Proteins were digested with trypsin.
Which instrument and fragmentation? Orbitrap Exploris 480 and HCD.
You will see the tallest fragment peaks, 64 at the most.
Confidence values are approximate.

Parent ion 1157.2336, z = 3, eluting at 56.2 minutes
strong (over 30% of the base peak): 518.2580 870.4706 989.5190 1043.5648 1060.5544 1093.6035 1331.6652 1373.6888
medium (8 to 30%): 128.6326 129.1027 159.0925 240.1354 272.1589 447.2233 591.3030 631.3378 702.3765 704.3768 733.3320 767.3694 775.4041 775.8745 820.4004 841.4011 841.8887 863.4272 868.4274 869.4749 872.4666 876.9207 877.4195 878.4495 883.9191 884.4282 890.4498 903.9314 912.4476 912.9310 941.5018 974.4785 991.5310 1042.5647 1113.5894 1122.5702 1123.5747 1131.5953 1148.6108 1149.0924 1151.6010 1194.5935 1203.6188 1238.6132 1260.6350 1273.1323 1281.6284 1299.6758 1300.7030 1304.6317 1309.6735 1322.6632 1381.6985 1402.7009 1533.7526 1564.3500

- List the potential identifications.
  KGVAGGNFFIMAENNMAALMAAEAAVDAISEVEK
Chance of being right: 0.99

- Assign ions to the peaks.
  y1-H2O (129.1027), internal AIS (272.1589), y5 (591.3030), y6 (704.3768), y15++ (767.3694), b15++ (775.8745), b16++ (841.4011), b17++ (876.9207), b17++ isotope (877.4195), b9 (878.4495), y8 (890.4498), b18-NH3++ (903.9314), b18++ (912.4476), y9 (989.5190), b10 (991.5310), y10 (1060.5544), y11-H2O (1113.5894), b11 (1122.5702), b11 isotope (1123.5747), y11 (1131.5953), y12 (1260.6350), b26-H2O++ (1281.6284), b13-H2O (1304.6317), b13 (1322.6632), y13 (1331.6652), y14 (1402.7009), y15 (1533.7526)

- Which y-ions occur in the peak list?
  y5, y6, y8, y9, y10, y11, y12, y13, y14 and y15.

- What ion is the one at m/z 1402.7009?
  You are looking at y14 at m/z 1402.7009, which corresponds to the last 14 residues (AAEAAVDAISEVEK), charge 1+.